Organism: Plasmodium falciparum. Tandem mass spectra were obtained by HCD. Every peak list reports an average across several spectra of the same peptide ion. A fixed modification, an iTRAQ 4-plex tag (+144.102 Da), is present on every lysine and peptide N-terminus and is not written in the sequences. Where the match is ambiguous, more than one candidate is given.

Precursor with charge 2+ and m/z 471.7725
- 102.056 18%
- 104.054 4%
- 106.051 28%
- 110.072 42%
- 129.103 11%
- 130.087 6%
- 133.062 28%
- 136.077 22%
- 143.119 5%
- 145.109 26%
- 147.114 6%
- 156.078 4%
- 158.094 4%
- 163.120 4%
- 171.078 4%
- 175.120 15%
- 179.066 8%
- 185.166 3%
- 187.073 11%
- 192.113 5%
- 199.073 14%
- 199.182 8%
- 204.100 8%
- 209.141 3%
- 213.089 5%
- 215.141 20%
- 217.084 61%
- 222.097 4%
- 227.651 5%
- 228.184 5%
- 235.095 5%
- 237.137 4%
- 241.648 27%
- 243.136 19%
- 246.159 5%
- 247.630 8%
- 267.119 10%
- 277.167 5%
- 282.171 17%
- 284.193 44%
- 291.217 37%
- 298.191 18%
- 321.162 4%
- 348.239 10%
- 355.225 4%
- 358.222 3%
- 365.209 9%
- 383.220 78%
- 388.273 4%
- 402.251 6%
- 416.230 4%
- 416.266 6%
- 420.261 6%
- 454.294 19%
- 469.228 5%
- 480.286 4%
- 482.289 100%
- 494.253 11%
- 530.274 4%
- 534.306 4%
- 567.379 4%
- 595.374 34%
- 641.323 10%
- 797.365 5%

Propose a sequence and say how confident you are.
1. THVIIES (very high, 99%)

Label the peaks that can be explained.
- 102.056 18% E immonium
- 104.054 4% ?
- 106.051 28% y1
- 110.072 42% H immonium
- 129.103 11% ?
- 130.087 6% ?
- 133.062 28% ?
- 136.077 22% ?
- 143.119 5% ?
- 145.109 26% intact tag
- 147.114 6% ?
- 156.078 4% ?
- 158.094 4% ?
- 163.120 4% ?
- 171.078 4% ?
- 175.120 15% ?
- 179.066 8% ?
- 185.166 3% ?
- 187.073 11% ?
- 192.113 5% ?
- 199.073 14% ?
- 199.182 8% ?
- 204.100 8% ?
- 209.141 3% HV-CO internal
- 213.089 5% ?
- 215.141 20% IE-CO internal
- 217.084 61% y2-H2O
- 222.097 4% ?
- 227.651 5% ?
- 228.184 5% ?
- 235.095 5% y2
- 237.137 4% HV internal
- 241.648 27% ?
- 243.136 19% IE internal
- 246.159 5% b1
- 247.630 8% ?
- 267.119 10% ?
- 277.167 5% ?
- 282.171 17% ?
- 284.193 44% ?
- 291.217 37% ?
- 298.191 18% b4++
- 321.162 4% ?
- 348.239 10% ?
- 355.225 4% a2
- 358.222 3% ?
- 365.209 9% b2-H2O
- 383.220 78% b2
- 388.273 4% ?
- 402.251 6% ?
- 416.230 4% ?
- 416.266 6% ?
- 420.261 6% ?
- 454.294 19% a3
- 469.228 5% ?
- 480.286 4% ?
- 482.289 100% b3
- 494.253 11% ?
- 530.274 4% ?
- 534.306 4% ?
- 567.379 4% a4
- 595.374 34% b4
- 641.323 10% ?
- 797.365 5% ?